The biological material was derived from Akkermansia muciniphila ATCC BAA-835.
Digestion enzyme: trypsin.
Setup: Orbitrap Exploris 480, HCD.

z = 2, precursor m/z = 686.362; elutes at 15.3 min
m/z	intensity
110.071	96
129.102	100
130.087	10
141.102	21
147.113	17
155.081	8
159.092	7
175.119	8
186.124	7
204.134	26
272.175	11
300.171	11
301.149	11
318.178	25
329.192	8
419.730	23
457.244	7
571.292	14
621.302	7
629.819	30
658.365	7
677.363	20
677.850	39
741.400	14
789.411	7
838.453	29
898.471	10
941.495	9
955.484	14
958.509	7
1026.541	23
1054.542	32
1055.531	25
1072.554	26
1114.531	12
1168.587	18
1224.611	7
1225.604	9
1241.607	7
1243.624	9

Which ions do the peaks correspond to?
129.10 [y1-H2O], 130.09 [y1-NH3], 147.11 [y1], 159.09 [immonium W], 186.12 [y2-H2O], 204.13 [y2], 272.18 [a2], 300.17 [b2], 301.15 [y3-NH3], 318.18 [y3], 457.24 [y5-NH3], 621.30 [y11-NH3++], 629.82 [y11++], 677.36 [precursor-H2O++], 677.85 [precursor-NH3++], 955.48 [b8], 958.51 [y9], 1054.54 [b9], 1055.53 [y10-NH3], 1072.55 [y10], 1168.59 [b10], 1225.60 [b11], 1241.61 [y11-NH3]

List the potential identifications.
IWNDRVNGVNGK [0.99]

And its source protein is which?
DUF3313 domain-containing protein (Amuc_2147, B2UPS7), residues 63 to 74.

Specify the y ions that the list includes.
y1, y2, y3, y9, y10 and y11.